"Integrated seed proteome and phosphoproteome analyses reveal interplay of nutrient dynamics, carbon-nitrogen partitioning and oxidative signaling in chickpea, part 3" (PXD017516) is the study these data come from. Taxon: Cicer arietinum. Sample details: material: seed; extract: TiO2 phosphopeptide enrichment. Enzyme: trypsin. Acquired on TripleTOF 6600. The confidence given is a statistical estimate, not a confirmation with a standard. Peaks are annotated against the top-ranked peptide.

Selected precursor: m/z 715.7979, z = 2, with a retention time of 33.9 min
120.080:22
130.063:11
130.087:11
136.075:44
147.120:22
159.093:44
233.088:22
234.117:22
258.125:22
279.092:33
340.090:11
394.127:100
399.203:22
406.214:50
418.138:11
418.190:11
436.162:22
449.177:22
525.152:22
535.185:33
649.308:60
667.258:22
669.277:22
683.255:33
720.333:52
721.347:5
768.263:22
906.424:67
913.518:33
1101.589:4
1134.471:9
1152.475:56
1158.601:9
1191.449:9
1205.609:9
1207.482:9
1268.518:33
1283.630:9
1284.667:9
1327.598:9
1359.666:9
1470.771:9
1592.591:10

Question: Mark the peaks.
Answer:
m/z 406.21: y(3) +C(+57.02)VK
m/z 649.31: y(5) +GW
m/z 720.33: y(6) +A
m/z 906.42: y(7) +W
m/z 1152.48: y(9) +DM
m/z 279.09: b(2) +YD
m/z 394.13: b(3) +D
m/z 525.15: b(4) +M
m/z 130.09: y(1)-NH3
m/z 1134.47: y(9)-H2O
m/z 136.08: immonium Y
m/z 159.09: immonium W

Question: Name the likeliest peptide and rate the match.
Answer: YDDMWAGWC(+57.02)VK (secure)

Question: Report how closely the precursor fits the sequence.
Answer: Compared with the calculated m/z (715.7970), the error amounts to +1.2 ppm.

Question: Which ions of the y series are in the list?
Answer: y3, y5, y6, y7 and y9.

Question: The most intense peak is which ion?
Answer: m/z 394.127 corresponds to b(3), i.e. the first 3 residues (YDD), charge 1+.

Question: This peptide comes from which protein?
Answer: UDP-arabinopyranose mutase (LOC101512249, A0A1S2XF72), residues 234 to 244 (other genes whose proteins hold it: 1).